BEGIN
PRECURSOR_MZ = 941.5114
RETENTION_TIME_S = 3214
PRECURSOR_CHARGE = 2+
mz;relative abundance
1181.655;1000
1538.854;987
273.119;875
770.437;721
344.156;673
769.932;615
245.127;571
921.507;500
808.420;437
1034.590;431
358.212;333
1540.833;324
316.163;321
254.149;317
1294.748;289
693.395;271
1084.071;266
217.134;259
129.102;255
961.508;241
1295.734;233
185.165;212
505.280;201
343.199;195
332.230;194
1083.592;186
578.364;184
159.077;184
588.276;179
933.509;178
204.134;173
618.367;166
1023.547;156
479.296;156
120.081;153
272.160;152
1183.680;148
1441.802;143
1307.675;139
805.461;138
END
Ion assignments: y2 204.13 | y3 332.23 | y4 479.30 | y5 578.36 | y6 693.40 | y7 808.42 | y8 921.51 | y9 1034.59 | y10 1181.66 | y11 1294.75 | y12 1441.80 | y13 1538.85 | y13^2 769.93 | y14^2 805.46 | b2 159.08 | b3 273.12 | b4 344.16 | b6 588.28 | b9 961.51 | y1-H2O 129.10 | a3 245.13 | a4 316.16 | int. PFI 358.21 | int. PFIF 505.28 | int. PFIFL 618.37 | imm(F) 120.08 | y13^2 iso1 770.44
Proposed peptide: SANAPFIFLIDDVFKGK
Confidence: very strong, 99%
Mods: none
Precursor mass error: +2.4 ppm
Explained intensity: 79%
Cleavages seen: 14 of 16
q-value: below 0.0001
Protein match: Iron-containing alcohol dehydrogenase (Celly_2580, F0RIQ3)
Taxon: Cellulophaga lytica

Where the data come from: The study's record names Cellulophaga lytica and Pseudosulfitobacter pseudonitzschiae. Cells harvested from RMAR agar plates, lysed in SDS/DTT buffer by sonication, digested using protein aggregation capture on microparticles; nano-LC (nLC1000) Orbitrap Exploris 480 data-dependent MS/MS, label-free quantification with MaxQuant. The sample: material: cells from agar colonies; medium: RMAR agar (1.2% agar). Peptides were generated by digestion with trypsin. Fragment spectra were generated by HCD and measured on Orbitrap Exploris 480.